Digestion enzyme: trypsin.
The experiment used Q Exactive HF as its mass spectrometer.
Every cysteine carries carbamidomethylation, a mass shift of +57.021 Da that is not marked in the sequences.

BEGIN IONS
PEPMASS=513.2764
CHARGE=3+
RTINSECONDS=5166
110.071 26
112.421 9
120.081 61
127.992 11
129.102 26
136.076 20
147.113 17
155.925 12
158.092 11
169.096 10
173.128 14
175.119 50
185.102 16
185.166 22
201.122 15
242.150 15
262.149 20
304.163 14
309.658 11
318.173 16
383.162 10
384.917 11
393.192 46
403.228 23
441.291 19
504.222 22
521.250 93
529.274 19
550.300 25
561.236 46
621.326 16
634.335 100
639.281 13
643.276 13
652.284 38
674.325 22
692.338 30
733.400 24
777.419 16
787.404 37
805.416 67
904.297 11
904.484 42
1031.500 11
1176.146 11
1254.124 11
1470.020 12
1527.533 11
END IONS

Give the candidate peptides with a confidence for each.
GVDHPVSLVLQMSR
Match probability: 0.99
Next best: none close

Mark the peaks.
634.335 [y5] | 521.250 [y4] | 805.416 [b8] | 175.119 [y1] | 393.192 [y3] | 904.484 [b9] | 787.404 [b8-H2O] | 692.338 [b7] | 110.071 [imm. H] | 129.102 [a2] | 733.400 [y6] | 674.325 [b7-H2O] | 504.222 [y4-NH3] | 262.149 [y2] | 777.419 [a8] | 242.150 [internal-LQ] | 201.122 [internal-SL] | 173.128 [internal-SL-CO] | 158.092 [y1-NH3]

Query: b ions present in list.
b7, b8 and b9.

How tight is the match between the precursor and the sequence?
The error is -0.6 ppm, given a calculated m/z of 513.2767.

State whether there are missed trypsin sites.
Zero.

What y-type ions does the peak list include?
y1, y2, y3, y4, y5 and y6.